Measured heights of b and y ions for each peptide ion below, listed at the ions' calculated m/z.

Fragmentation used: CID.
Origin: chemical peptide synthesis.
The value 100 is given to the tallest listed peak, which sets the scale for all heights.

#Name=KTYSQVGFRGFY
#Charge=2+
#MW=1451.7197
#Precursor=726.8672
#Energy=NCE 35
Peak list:
	230.150, 2.7 = b2
	329.150, 2.7 = y2
	354.190, 0.5 = b6++
	373.685, 0.2 = y6++
	386.171, 0.7 = y3
	393.213, 2.7 = b3
	456.235, 0.5 = b8++
	480.245, 4.6 = b4
	487.248, 0.1 = y8++
	530.764, 1.5 = y9++
	534.285, 15.0 = b9++
	542.272, 13.7 = y4
	562.796, 6.0 = b10++
	608.304, 5.9 = b5
	612.296, 1.4 = y10++
	636.330, 64.8 = b11++
	662.820, 5.1 = y11++
	689.341, 21.9 = y5
	707.372, 28.4 = b6
	746.362, 100.0 = y6
	764.394, 4.7 = b7
	845.430, 60.5 = y7
	911.462, 7.6 = b8
	973.489, 25.0 = y8
	1060.521, 44.4 = y9
	1067.563, 5.9 = b9
	1124.585, 2.1 = b10
	1223.584, 65.6 = y10
	1271.653, 2.1 = b11
	1324.632, 63.0 = y11

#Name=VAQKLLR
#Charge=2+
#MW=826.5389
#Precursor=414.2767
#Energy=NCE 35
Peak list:
	171.113, 16.6 = b2
	175.119, 13.2 = y1
	214.137, 0.3 = b4++
	265.195, 1.0 = y4++
	288.203, 21.1 = y2
	299.171, 12.6 = b3
	327.221, 0.8 = b6++
	329.224, 23.4 = y5++
	364.742, 100.0 = y6++
	401.287, 51.4 = y3
	427.266, 4.2 = b4
	529.382, 64.0 = y4
	540.350, 7.3 = b5
	653.434, 8.2 = b6
	657.441, 43.8 = y5
	728.478, 7.5 = y6

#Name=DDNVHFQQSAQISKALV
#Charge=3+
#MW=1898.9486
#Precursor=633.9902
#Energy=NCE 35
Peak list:
	231.061, 1.5 = b2
	231.170, 1.5 = y2
	259.171, 0.1 = y5++
	291.119, 0.2 = b5++
	302.207, 0.6 = y3
	345.104, 0.2 = b3
	379.742, 1.3 = y7++
	415.261, 0.7 = y8++
	430.302, 2.3 = y4
	444.173, 0.6 = b4
	492.712, 1.9 = b8++
	517.334, 23.9 = y5
	522.806, 0.8 = y10++
	536.228, 3.3 = b9++
	571.747, 9.6 = b10++
	581.231, 1.3 = b5
	630.419, 0.1 = y6
	660.370, 0.6 = y12++
	692.318, 13.9 = b12++
	728.300, 2.6 = b6
	735.834, 4.4 = b13++
	758.477, 8.2 = y7
	778.433, 0.5 = y14++
	799.882, 7.8 = b14++
	829.514, 1.5 = y8
	835.400, 68.1 = b15++
	835.455, 68.1 = y15++
	856.358, 1.9 = b7
	891.942, 100.0 = b16++
	892.968, 46.8 = y16++
	916.546, 0.8 = y9
	984.417, 1.0 = b8
	1044.605, 0.2 = y10
	1071.449, 0.4 = b9
	1142.486, 1.4 = b10
	1172.663, 0.1 = y11
	1270.545, 0.4 = b11
	1383.629, 0.3 = b12
	1470.661, 0.2 = b13

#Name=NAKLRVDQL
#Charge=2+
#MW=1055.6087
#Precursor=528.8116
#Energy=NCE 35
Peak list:
	186.087, 7.4 = b2
	214.137, 0.3 = b4++
	260.160, 19.1 = y2
	292.187, 1.2 = b5++
	314.182, 5.2 = b3
	341.722, 2.3 = b6++
	372.224, 1.6 = y6++
	375.187, 4.4 = y3
	399.235, 42.0 = b7++
	427.266, 32.5 = b4
	436.272, 75.3 = y7++
	463.264, 54.8 = b8++
	471.790, 76.6 = y8++
	474.256, 4.6 = y4
	583.367, 14.0 = b5
	630.357, 39.3 = y5
	682.436, 13.1 = b6
	743.441, 100.0 = y6
	797.463, 74.5 = b7
	871.536, 34.0 = y7
	925.521, 4.0 = b8
	942.573, 1.8 = y8

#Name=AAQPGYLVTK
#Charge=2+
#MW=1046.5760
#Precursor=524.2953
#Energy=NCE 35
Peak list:
	143.081, 0.1 = b2
	147.113, 0.1 = y1
	248.160, 5.5 = y2
	271.140, 25.6 = b3
	312.192, 0.1 = y5++
	340.703, 0.7 = y6++
	347.229, 3.1 = y3
	368.193, 1.5 = b4
	389.229, 1.9 = y7++
	425.214, 0.9 = b5
	453.258, 52.0 = y8++
	460.313, 12.1 = y4
	488.777, 1.2 = y9++
	588.278, 4.1 = b6
	623.376, 1.7 = y5
	680.398, 5.5 = y6
	701.362, 1.7 = b7
	777.451, 100.0 = y7
	800.430, 5.6 = b8
	901.478, 2.2 = b9
	905.509, 5.5 = y8
	976.546, 0.1 = y9

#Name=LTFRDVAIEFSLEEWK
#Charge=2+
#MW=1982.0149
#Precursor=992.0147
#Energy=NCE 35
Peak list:
	333.192, 21.8 = y2
	362.207, 0.8 = b3
	462.235, 9.6 = y3
	518.309, 7.1 = b4
	523.287, 5.6 = b9++
	534.256, 1.8 = y8++
	591.277, 11.7 = y4
	626.316, 2.8 = y10++
	633.336, 22.3 = b5
	640.338, 7.3 = b11++
	696.880, 4.0 = b12++
	704.361, 22.3 = y5
	732.404, 18.2 = b6
	733.364, 5.9 = y12++
	761.401, 5.2 = b13++
	791.393, 33.3 = y6
	803.441, 44.5 = b7
	811.415, 10.5 = y13++
	916.525, 74.6 = b8
	918.962, 45.7 = b15++
	935.473, 49.7 = y15++
	938.462, 92.2 = y7
	1045.568, 55.1 = b9
	1067.504, 32.6 = y8
	1180.589, 19.7 = y9
	1192.636, 34.5 = b10
	1251.626, 24.1 = y10
	1279.668, 17.3 = b11
	1350.694, 20.8 = y11
	1392.752, 25.3 = b12
	1465.721, 5.4 = y12
	1521.795, 54.5 = b13
	1621.822, 4.0 = y13
	1650.837, 100.0 = b14
	1836.917, 16.2 = b15

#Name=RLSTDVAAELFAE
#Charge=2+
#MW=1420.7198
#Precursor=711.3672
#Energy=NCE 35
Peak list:
	219.098, 8.5 = y2
	270.192, 0.5 = b2
	357.224, 0.7 = b3
	366.166, 12.1 = y3
	372.206, 0.8 = b7++
	407.725, 1.1 = b8++
	458.272, 1.3 = b4
	472.246, 8.5 = b9++
	479.250, 17.4 = y4
	528.788, 48.2 = b10++
	573.299, 4.6 = b5
	602.322, 100.0 = b11++
	608.293, 13.1 = y5
	637.841, 54.5 = b12++
	672.367, 15.2 = b6
	679.330, 12.0 = y6
	743.405, 14.7 = b7
	750.367, 9.6 = y7
	814.442, 21.4 = b8
	849.435, 2.2 = y8
	943.484, 46.6 = b9
	964.462, 0.7 = y9
	1056.568, 54.5 = b10
	1065.510, 0.9 = y10
	1152.542, 0.9 = y11
	1203.637, 29.6 = b11
	1265.626, 0.1 = y12
	1274.674, 3.8 = b12

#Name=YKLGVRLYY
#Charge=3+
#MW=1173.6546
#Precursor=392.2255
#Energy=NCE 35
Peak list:
	182.081, 15.9 = y1
	203.128, 0.1 = b3++
	231.639, 0.1 = b4++
	281.173, 0.7 = b5++
	292.166, 0.7 = b2
	345.145, 2.6 = y2
	357.203, 0.2 = y5++
	359.224, 2.6 = b6++
	385.713, 0.5 = y6++
	405.250, 0.2 = b3
	415.766, 6.1 = b7++
	442.255, 1.2 = y7++
	458.229, 0.7 = y3
	462.271, 0.1 = b4
	497.298, 100.0 = b8++
	506.303, 2.8 = y8++
	561.340, 0.3 = b5
	614.330, 1.3 = y4
	713.398, 0.1 = y5
	717.441, 0.2 = b6
	770.420, 0.1 = y6
	830.525, 0.3 = b7
	883.504, 0.1 = y7

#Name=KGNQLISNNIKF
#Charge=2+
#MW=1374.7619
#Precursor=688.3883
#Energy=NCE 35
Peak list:
	294.181, 18.5 = y2
	300.167, 1.9 = b3
	371.216, 0.4 = b7++
	407.265, 2.4 = y3
	418.237, 0.4 = y7++
	428.225, 3.1 = b4
	428.238, 3.1 = b8++
	485.259, 9.7 = b9++
	521.308, 2.7 = y4
	538.809, 0.2 = y9++
	541.309, 15.8 = b5
	541.801, 15.8 = b10++
	605.849, 7.3 = b11++
	624.341, 1.6 = y11++
	635.351, 3.7 = y5
	654.393, 40.5 = b6
	722.383, 24.2 = y6
	741.425, 5.3 = b7
	835.467, 11.8 = y7
	855.468, 7.0 = b8
	948.551, 6.0 = y8
	969.511, 27.5 = b9
	1076.610, 1.5 = y9
	1082.595, 100.0 = b10
	1190.653, 1.8 = y10
	1210.690, 1.1 = b11
	1247.674, 10.7 = y11

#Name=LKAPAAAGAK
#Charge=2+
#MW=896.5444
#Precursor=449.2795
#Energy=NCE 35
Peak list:
	147.113, 0.7 = y1
	209.126, 0.3 = y5++
	218.150, 0.2 = y2
	241.160, 0.2 = b5++
	242.186, 34.1 = b2
	275.171, 0.9 = y3
	276.679, 0.2 = b6++
	293.171, 0.5 = y7++
	312.197, 0.2 = b7++
	313.223, 15.6 = b3
	328.690, 0.5 = y8++
	340.708, 0.2 = b8++
	346.208, 1.0 = y4
	376.227, 0.1 = b9++
	392.737, 12.5 = y9++
	410.276, 0.5 = b4
	417.246, 2.0 = y5
	481.313, 0.5 = b5
	488.283, 1.2 = y6
	552.350, 0.8 = b6
	585.336, 56.9 = y7
	623.388, 1.0 = b7
	656.373, 100.0 = y8
	680.409, 0.3 = b8
	751.446, 1.6 = b9
	784.468, 0.7 = y9

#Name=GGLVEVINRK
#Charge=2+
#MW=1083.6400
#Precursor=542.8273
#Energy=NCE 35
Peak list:
	228.134, 34.0 = b3
	303.214, 5.0 = y2
	315.208, 1.9 = y5++
	327.203, 13.3 = b4
	379.730, 7.0 = y6++
	417.257, 30.3 = y3
	429.264, 45.2 = y7++
	456.245, 17.3 = b5
	469.775, 2.2 = b9++
	485.806, 10.1 = y8++
	514.317, 3.6 = y9++
	530.341, 60.4 = y4
	555.314, 8.8 = b6
	629.409, 64.6 = y5
	668.398, 5.8 = b7
	758.452, 100.0 = y6
	782.441, 1.0 = b8
	857.520, 14.1 = y7
	938.542, 12.6 = b9
	970.604, 0.4 = y8
	1027.626, 0.1 = y9

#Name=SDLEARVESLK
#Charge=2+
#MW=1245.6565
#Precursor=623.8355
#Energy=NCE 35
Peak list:
	203.066, 0.7 = b2
	260.197, 2.5 = y2
	288.174, 0.5 = y5++
	316.150, 2.0 = b3
	347.229, 11.2 = y3
	366.224, 0.4 = y6++
	386.203, 0.7 = b7++
	401.743, 14.5 = y7++
	445.193, 3.4 = b4
	466.264, 1.5 = y8++
	476.271, 2.5 = y4
	494.241, 1.2 = b9++
	516.230, 1.1 = b5
	522.806, 100.0 = y9++
	550.783, 1.2 = b10++
	575.340, 5.6 = y5
	580.320, 4.6 = y10++
	672.331, 3.9 = b6
	731.441, 3.0 = y6
	771.400, 3.7 = b7
	802.478, 17.0 = y7
	900.442, 21.6 = b8
	931.521, 5.6 = y8
	987.474, 10.7 = b9
	1044.605, 1.2 = y9
	1100.558, 24.8 = b10